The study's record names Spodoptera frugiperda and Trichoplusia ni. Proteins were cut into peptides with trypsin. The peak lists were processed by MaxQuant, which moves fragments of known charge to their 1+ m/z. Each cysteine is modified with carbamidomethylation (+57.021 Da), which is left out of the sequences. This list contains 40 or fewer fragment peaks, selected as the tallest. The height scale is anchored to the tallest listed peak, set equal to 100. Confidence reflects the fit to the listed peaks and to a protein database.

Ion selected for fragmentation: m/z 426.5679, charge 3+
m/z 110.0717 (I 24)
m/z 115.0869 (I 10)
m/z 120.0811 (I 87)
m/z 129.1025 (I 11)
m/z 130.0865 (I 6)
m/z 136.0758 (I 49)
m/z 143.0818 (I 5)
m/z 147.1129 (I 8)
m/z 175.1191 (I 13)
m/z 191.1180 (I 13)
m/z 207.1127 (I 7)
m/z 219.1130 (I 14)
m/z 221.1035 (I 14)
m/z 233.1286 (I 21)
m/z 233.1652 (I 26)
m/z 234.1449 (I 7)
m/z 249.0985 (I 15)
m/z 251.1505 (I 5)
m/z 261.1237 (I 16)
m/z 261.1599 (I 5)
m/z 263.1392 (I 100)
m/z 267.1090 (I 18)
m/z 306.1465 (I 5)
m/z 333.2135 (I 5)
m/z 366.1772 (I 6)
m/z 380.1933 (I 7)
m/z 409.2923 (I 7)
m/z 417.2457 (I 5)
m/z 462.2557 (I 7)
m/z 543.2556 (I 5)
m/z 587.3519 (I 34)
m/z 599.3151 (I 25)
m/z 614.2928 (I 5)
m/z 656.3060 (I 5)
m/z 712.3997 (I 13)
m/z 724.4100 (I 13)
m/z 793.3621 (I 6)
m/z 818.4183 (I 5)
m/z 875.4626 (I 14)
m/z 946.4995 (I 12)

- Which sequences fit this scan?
  LFAAYLHEVSK
How sure: firm, 99%

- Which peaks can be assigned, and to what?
  110.0717 → immonium H
115.0869 → int AA-CO
120.0811 → immonium F
129.1025 → y1-H2O
130.0865 → y1-NH3
136.0758 → immonium Y
143.0818 → int AA
147.1129 → y1
191.1180 → int FA-CO
219.1130 → int FA
233.1652 → a2
234.1449 → y2
249.0985 → int HE-H2O
251.1505 → int LH
261.1599 → b2
267.1090 → int HE
306.1465 → int AAY
333.2135 → y3
366.1772 → int HEV
380.1933 → int LHE
462.2557 → y4
543.2556 → int YLHE
599.3151 → y5
712.3997 → y6
875.4626 → y7
946.4995 → y8

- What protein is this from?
  Cytosolic non-specific dipeptidase (LOC118262426, A0A9R0CUJ2, Spodoptera frugiperda), residues 513 to 523.

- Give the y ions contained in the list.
  y1, y2, y3, y4, y5, y6, y7 and y8.

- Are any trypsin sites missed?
  There are none.